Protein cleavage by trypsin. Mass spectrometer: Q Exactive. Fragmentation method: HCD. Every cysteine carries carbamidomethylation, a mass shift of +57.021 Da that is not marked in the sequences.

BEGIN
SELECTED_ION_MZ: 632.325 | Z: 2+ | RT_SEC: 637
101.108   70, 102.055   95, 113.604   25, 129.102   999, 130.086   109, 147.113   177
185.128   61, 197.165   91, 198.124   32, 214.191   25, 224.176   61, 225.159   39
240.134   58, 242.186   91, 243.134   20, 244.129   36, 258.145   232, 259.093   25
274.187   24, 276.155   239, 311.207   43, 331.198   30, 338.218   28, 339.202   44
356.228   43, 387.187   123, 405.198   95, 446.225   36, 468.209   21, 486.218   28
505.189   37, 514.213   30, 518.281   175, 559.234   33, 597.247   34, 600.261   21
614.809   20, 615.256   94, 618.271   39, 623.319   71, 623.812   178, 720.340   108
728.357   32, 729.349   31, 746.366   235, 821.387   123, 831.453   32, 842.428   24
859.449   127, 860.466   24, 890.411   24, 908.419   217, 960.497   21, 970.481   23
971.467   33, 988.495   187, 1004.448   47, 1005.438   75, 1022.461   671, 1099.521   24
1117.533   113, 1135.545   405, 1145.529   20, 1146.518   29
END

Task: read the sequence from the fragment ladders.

The precursor appears at m/z 632.325 with charge 2+; its neutral mass is 1262.635 Da.

y ladder from the C-terminus, baseline water + proton = 19.018:
y1 147.113: +128.095 = K
y2 276.155: +129.042 = E
y3 405.198: +129.043 = E
y4 518.281: +113.083 = L/I
y6 720.340: +202.059 = perhaps A + M, or D + S (order unknown)
y7 821.387: +101.047 = T
y8 908.419: +87.032 = S
y9 1022.461: +114.042 = N
y10 1135.545: +113.084 = L/I
Step from the final y ion to the whole peptide (MH+): 128.10 = K

We read the b series from the N-terminus, starting from a proton (1.007):
b2 242.186: +241.179 = perhaps K + L/I (order unknown)
b3 356.228: +114.042 = N
b 746.366: +390.138 = a gap that this step does not resolve
b 859.449: +113.083 = L/I
b 988.495: +129.046 = E
b 1117.533: +129.038 = E
MH+ minus water minus the last b ion: 128.10 = K

Putting the steps together: KLNST[gap 202.059]LEEK. This is not a full sequence. Read L as L or I.

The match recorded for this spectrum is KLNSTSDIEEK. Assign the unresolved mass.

Gap 202.059 -> SD (202.059)
Peptide mass: 1262.635 Da (calculated).

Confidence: 99%
What each peak is: {"129.102": "y1-H2O", "1022.461": "y9", "1135.545": "y10", "276.155": "y2", "746.366": "b7", "258.145": "y2-H2O", "908.419": "y8", "988.495": "b9", "623.812": "precursor-NH3²⁺", "147.113": "y1", "518.281": "y4", "859.449": "b8", "387.187": "y3-H2O", "821.387": "y7", "1117.533": "b10", "130.086": "y1-NH3", "720.340": "y6", "102.055": "imm(E)", "405.198": "y3", "242.186": "b2", "1005.438": "y9-NH3", "623.319": "precursor-H2O²⁺", "101.108": "a1", "224.176": "b2-H2O", "1004.448": "y9-H2O", "339.202": "b3-NH3", "356.228": "b3", "225.159": "b2-NH3", "971.467": "b9-NH3", "831.453": "a8", "728.357": "b7-H2O", "338.218": "b3-H2O", "214.191": "a2", "259.093": "int. EE", "890.411": "y8-H2O", "1099.521": "b10-H2O", "842.428": "b8-NH3", "970.481": "b9-H2O", "960.497": "a9", "243.134": "int. IE"}